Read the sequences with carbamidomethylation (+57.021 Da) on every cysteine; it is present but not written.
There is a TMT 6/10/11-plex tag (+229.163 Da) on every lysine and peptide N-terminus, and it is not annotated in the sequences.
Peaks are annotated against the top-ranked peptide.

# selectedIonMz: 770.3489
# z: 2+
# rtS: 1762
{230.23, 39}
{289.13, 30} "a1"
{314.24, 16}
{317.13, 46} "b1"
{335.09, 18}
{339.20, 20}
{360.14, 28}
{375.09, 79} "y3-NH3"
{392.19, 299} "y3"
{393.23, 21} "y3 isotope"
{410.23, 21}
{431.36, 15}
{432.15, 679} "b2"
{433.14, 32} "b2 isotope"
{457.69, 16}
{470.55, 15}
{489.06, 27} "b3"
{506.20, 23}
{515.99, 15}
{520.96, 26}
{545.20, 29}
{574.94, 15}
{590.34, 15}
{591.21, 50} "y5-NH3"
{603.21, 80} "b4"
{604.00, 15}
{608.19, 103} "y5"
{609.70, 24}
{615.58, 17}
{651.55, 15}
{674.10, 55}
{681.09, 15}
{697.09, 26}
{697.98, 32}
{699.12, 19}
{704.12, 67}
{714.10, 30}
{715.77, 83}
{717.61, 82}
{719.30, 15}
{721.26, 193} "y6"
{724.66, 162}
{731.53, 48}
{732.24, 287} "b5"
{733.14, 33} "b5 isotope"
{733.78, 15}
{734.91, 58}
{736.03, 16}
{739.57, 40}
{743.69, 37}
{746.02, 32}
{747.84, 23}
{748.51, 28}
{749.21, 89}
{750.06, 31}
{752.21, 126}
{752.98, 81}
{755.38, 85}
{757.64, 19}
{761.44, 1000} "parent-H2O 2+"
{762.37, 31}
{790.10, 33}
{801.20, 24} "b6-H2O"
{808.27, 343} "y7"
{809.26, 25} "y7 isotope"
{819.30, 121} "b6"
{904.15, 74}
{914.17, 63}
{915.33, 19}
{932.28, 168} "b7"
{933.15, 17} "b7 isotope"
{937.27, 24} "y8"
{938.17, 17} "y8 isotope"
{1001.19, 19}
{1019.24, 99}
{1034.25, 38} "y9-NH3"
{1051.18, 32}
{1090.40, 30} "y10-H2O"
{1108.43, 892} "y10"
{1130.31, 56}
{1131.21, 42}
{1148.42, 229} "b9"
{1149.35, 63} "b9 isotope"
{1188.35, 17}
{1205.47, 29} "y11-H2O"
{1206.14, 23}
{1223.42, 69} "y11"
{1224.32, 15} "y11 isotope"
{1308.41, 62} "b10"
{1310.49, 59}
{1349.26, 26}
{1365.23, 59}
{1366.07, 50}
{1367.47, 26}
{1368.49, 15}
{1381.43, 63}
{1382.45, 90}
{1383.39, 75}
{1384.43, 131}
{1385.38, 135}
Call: SDGNESLSECGR, very high, 99%
Chemical formula: C56[13C]4H99N18[15N]O26S; Theoretical neutral mass: 1538.6834 Da; Error: -0.1 ppm; Matched intensity: 64%; Bonds covered: 9 of 11; Protein: Transformation/transcription domain-associated protein (Trrap, A0A1D5RLL4); Measured neutral mass: 1538.683 Da

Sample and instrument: The sample is from Mus musculus. enzyme=trypsin. Fragmentation was done with CID. Fragment tolerance: 0.5 m/z.